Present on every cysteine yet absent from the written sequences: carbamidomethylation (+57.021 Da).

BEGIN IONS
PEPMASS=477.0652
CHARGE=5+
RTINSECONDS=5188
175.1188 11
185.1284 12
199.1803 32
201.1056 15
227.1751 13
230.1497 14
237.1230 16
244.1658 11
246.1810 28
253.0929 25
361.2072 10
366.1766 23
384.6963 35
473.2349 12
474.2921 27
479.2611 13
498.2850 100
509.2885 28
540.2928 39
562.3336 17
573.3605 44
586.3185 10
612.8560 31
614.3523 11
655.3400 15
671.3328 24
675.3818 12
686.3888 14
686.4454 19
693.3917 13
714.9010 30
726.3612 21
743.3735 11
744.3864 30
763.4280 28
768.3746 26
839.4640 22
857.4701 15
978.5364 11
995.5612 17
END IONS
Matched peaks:
* 498.2850 = y_8++
* 199.1803 = a_2
* 612.8560 = y_10++
* 714.9010 = y_12++
* 509.2885 = y_13+++
* 763.4280 = y_13++
* 253.0929 = internal DH
* 366.1766 = internal LDH
* 995.5612 = y_8
* 562.3336 = y_9++
* 686.3888 = y_11++
* 230.1497 = internal TK
* 479.2611 = b_4
* 693.3917 = b_6
* 227.1751 = b_2
* 675.3818 = b_6-H2O
* 978.5364 = y_8-NH3
* 175.1188 = y_1
Proposed peptide: LLDHLTYPGFTKPEEVLRPR
Confidence: 0.99
PTMs: none
Calculated mass: 2380.2903 Da
Mass error: -0.3 ppm
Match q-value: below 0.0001
Taxon: Dicentrarchus labrax
Order taken from the database: D3-H4, L5-T6, P13-P19

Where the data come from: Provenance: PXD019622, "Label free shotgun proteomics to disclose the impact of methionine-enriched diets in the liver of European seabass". The sample analysed here came from Dicentrarchus labrax. Sample details: material: liver; time: 85 days of feeding. The peptides come from proteins digested with trypsin. Mass spectrometer: Q Exactive.